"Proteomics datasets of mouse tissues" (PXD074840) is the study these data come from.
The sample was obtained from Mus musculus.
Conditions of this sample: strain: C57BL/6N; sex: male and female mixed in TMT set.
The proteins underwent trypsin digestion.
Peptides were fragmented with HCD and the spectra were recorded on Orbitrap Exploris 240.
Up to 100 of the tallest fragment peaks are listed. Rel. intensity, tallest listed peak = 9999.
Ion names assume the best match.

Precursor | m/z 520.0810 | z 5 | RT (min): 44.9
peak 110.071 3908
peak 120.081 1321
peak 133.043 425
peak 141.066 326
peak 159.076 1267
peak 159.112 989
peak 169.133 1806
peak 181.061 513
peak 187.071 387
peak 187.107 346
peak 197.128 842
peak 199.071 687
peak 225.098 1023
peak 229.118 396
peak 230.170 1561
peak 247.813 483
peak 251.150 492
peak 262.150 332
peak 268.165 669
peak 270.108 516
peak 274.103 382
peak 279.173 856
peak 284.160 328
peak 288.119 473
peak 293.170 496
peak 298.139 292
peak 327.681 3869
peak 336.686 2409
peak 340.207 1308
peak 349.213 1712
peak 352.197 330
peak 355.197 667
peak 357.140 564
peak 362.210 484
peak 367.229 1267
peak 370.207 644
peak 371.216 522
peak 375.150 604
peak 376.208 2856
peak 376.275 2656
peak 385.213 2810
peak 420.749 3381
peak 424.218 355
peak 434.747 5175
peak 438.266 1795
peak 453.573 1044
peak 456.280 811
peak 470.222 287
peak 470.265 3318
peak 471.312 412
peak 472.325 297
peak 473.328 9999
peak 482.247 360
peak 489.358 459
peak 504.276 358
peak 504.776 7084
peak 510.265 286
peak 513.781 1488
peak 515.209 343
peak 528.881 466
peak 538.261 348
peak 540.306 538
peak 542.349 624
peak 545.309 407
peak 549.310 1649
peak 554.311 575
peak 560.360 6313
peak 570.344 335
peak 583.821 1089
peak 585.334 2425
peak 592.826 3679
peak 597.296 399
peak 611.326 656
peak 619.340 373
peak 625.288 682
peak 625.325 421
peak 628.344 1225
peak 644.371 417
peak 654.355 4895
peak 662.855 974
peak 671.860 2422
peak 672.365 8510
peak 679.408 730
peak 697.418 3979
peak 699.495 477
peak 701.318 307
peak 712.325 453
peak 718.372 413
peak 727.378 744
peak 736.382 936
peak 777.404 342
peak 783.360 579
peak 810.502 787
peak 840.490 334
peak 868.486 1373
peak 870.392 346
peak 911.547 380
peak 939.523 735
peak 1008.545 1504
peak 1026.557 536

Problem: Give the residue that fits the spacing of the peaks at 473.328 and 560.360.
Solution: Taking the difference yields 87.032, in agreement with serine (S), residue mass 87.032.

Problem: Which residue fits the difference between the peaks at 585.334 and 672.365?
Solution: The difference is 87.031, which corresponds to serine (S), residue mass 87.032.

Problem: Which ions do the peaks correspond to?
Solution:
y1 376.275
y2 473.328
y3 560.360
y4 697.418
y4^2 349.213
y5 810.502
y6 911.547
y6^2 456.280
y8^2 549.310
y9^2 592.826
y10^2 628.344
y11^2 671.860
y12^2 736.382
b1 367.229
b2 438.266
b3 585.334
b3^2 293.170
b4 672.365
b4^2 336.686
b5^2 385.213
b6 868.486
b6^2 434.747
b7 939.523
b7^2 470.265
b8 1026.557
b8^2 513.781
y3-H2O 542.349
y4-H2O 679.408
y4-H2O^2 340.207
y8-H2O^2 540.306
y9-H2O^2 583.821
y10-H2O^2 619.340
y11-H2O^2 662.855
y12-H2O^2 727.378
y13-NH3^2 777.404
b4-H2O 654.355
b4-H2O^2 327.681
b5-H2O^2 376.208
b8-H2O 1008.545
b8-H2O^2 504.776
b9-H2O^2 554.311
a4 644.371
a6 840.490
internal-AS-H2O 141.066
internal-AS 159.076
internal-SV-CO 159.112
internal-PV-CO 169.133
internal-GE 187.071
internal-SV 187.107
internal-PV 197.128
internal-HS 225.098
internal-VE 229.118
internal-LH 251.150
internal-PVA 268.165
internal-ESA-H2O 270.108
internal-SGE 274.103
internal-SPV 284.160
internal-ESA 288.119
internal-TLH 352.197
internal-SPVA 355.197
internal-ESAS 375.150
H immonium 110.071
F immonium 120.081
intact tag 230.170

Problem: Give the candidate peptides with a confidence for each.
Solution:
  [TMT6plex]-HAFSPVASVESASGETLHSPK[TMT6plex] (confidence 99%)

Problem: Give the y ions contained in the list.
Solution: y1, y2, y3, y4, y5, y6, y8, y9, y10, y11 and y12.